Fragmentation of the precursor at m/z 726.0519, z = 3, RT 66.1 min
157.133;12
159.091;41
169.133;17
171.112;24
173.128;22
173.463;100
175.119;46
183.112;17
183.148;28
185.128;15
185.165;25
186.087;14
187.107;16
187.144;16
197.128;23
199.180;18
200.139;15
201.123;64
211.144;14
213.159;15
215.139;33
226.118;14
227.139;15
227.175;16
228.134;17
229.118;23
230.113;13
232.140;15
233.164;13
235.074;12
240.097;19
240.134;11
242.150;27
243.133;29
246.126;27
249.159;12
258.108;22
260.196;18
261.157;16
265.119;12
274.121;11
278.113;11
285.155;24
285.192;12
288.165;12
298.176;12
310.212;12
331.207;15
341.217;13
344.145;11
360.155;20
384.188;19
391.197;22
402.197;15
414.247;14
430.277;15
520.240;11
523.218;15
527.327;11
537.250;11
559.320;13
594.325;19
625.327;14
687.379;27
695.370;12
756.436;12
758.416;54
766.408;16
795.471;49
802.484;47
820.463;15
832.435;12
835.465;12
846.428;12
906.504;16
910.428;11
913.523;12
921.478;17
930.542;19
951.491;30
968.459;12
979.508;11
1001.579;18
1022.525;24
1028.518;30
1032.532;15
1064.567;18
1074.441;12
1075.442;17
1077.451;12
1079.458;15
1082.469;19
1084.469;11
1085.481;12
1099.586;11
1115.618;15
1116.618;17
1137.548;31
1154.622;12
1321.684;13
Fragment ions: y(1) (175.119), b(4)-NH3++ (183.112), b(3) (285.192), y(3) (331.207), b(7)++ (341.217), y(4) (430.277), y(5) (559.320), y(6) (687.379), y(7) (758.416), b(8) (795.471), y(8) (921.478), y(9) (1022.525), y(10) (1137.548), b(11) (1154.622)
Best candidate: KGVPSIVNPFDTYAQEVGVR
Posterior probability: 99%
PTMs: none; Elemental formula: C98H154N26O30; Explained intensity: 18%; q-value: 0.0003; Residues whose order the peaks leave open: K1-V3, P4-V7, P9-F10, G18-V19

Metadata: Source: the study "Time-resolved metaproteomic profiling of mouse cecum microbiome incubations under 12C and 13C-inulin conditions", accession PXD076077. Proteins were subjected to digestion with trypsin. Fragmentation by HCD; spectra measured on Orbitrap Fusion.